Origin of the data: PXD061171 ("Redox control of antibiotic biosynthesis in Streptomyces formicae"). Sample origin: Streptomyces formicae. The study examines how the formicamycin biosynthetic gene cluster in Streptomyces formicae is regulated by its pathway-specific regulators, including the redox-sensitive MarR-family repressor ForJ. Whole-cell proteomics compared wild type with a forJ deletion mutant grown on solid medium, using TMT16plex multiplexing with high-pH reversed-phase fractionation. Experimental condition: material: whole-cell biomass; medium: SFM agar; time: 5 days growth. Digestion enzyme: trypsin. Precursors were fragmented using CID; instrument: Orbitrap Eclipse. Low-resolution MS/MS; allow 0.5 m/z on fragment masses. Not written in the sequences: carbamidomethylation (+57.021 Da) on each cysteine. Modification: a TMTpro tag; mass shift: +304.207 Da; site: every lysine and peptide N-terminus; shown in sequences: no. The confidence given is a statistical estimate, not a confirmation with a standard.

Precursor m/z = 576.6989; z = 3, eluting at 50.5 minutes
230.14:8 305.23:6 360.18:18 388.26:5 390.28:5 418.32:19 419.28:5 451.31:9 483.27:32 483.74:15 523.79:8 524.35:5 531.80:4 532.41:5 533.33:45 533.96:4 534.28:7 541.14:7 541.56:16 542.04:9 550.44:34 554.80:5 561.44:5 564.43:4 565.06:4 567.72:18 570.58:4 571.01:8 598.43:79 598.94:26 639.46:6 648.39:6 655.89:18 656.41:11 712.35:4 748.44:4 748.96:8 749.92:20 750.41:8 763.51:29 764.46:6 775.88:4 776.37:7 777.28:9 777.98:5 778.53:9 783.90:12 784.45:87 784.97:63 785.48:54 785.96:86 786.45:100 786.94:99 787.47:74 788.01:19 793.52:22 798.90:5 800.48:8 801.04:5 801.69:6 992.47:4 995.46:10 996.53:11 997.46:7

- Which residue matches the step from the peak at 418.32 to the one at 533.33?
  Between the peaks lies a gap of 115.01, matching aspartate (D), for which the residue mass is 115.03.

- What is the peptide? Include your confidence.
  IDKPSQK
Chance of being right: 0.99

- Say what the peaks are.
  y(1) (451.31); y(4) (763.51); y(5)^2+ (598.43); y(6)^2+ (655.89); b(1) (418.32); b(2) (533.33); b(3)^2+ (483.27); b(4)^2+ (531.80); b(6)^2+ (639.46); y(2)-H2O (561.44); y(3)-H2O (648.39); a(1) (390.28); b(1) 13C (419.28); y(4) 13C (764.46)

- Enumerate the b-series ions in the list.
  b1, b2, b3, b4 and b6.

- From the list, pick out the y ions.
  y1, y4, y5 and y6.